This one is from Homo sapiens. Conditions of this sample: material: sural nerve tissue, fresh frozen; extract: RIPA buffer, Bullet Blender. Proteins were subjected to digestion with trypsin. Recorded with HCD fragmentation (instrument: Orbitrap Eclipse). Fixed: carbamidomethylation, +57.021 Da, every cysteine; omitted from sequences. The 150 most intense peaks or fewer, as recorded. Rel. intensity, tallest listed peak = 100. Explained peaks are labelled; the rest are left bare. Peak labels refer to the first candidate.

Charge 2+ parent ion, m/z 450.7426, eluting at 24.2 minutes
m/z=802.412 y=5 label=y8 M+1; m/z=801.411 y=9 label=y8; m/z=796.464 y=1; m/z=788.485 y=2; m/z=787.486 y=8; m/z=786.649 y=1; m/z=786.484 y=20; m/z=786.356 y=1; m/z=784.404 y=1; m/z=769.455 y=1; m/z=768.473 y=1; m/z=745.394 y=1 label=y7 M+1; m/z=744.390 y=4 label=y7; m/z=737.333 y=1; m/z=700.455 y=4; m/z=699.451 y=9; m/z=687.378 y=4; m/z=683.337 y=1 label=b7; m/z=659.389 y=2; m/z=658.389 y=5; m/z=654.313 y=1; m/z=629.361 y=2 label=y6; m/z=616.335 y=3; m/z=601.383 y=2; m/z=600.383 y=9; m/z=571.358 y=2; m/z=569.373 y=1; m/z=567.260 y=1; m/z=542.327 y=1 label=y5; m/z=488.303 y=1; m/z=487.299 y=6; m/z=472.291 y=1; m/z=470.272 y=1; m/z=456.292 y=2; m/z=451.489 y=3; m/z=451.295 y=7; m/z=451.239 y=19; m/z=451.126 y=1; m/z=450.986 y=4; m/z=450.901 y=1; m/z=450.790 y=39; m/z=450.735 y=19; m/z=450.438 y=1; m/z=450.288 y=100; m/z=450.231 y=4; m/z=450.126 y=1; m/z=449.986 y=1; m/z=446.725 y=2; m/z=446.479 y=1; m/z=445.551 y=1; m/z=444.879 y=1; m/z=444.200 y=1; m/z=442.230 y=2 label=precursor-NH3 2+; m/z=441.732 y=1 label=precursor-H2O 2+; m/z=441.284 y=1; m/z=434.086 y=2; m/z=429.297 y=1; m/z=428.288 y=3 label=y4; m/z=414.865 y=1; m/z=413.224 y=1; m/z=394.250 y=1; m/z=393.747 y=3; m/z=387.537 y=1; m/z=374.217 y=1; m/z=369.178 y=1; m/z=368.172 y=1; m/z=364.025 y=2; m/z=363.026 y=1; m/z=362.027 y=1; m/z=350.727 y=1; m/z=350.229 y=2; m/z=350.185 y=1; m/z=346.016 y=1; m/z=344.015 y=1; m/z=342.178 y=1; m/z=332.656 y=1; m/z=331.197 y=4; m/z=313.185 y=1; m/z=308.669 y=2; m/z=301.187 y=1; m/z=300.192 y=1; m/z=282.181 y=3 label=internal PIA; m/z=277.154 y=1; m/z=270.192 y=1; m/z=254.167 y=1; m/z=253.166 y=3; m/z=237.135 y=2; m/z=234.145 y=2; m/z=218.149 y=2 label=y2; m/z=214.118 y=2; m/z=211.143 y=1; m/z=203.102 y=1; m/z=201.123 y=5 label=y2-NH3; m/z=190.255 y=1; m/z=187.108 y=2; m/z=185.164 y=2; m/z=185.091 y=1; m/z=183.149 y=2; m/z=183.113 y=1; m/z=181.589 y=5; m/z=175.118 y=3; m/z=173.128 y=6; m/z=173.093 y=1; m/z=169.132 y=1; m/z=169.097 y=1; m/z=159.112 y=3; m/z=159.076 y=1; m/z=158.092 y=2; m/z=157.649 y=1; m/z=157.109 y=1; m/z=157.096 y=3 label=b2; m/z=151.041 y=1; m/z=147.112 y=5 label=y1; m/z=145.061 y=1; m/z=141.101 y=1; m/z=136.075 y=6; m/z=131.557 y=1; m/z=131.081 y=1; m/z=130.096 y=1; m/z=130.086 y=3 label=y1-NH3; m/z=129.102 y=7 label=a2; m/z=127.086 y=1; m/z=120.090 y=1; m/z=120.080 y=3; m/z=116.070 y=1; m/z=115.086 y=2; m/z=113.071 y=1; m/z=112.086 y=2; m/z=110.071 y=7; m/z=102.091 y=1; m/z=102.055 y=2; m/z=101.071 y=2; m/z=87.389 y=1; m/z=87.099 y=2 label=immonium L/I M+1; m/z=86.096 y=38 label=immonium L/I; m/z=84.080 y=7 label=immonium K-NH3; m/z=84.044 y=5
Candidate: VGDSNPIAK
P(correct): 99%
Molecular formula: C38H65N11O14; Error: -0.7 ppm; Share of listed intensity explained: 20%; Backbone bonds with an ion: 7 of 8; Taxon: Homo sapiens; Precursor neutral mass: 899.471 Da; Stretches of unproven order: P6-I7
Further peaks fit a co-eluting peptide: ISVIRPSK, charge 2, m/z 450.29; its peaks: 234.145 y2, 300.192 b3, 331.197 y3, 487.299 y4, 569.373 b5, 600.383 y5, 699.451 y6, 786.484 y7